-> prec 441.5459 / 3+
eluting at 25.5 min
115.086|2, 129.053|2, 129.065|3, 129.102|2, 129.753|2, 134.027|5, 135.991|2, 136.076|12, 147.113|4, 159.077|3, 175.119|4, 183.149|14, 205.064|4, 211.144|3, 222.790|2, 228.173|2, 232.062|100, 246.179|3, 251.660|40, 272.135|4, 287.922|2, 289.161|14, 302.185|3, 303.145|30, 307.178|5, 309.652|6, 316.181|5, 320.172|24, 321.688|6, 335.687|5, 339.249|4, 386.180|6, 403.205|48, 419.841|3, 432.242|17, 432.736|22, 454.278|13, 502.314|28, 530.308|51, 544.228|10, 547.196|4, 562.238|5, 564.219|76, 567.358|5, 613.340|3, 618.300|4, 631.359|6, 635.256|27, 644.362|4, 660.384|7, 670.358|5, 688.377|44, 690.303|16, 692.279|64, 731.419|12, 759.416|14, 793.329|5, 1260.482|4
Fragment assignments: 129.065 is int. GA | 136.076 is immonium Y | 159.077 is int. TG | 175.119 is y1+ | 183.149 is int. PI-CO | 211.144 is int. PI | 272.135 is y2-NH3+ | 289.161 is y2+ | 303.145 is b2-NH3+ | 307.178 is b5-H2O++ | 316.181 is b5++ | 320.172 is b2+ | 335.687 is b6-H2O++ | 386.180 is y3-H2O+ | 502.314 is a4+ | 530.308 is b4+ | 547.196 is y4-NH3+ | 564.219 is y4+ | 613.340 is b5-H2O+ | 631.359 is b5+ | 635.256 is y5+ | 660.384 is a6+ | 688.377 is b6+ | 692.279 is y6+ | 731.419 is a7+ | 759.416 is b7+ | 793.329 is y7+
Rank 1: YRPITGAC[Carbamidomethyl]N[Deamidated]NR, 98%
PTMs: carbamidomethylation on C8 and deamidation on N9
Precursor mass error: -2.9 ppm
Bond coverage: 7 of 10
Measured neutral mass: 1321.616 Da
Order taken from the database: Y1-R2, P3-I4, C8-N9

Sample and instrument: Sampled organism(s): Homo sapiens. Protein digestion was performed with trypsin. The data were collected using HCD fragmentation.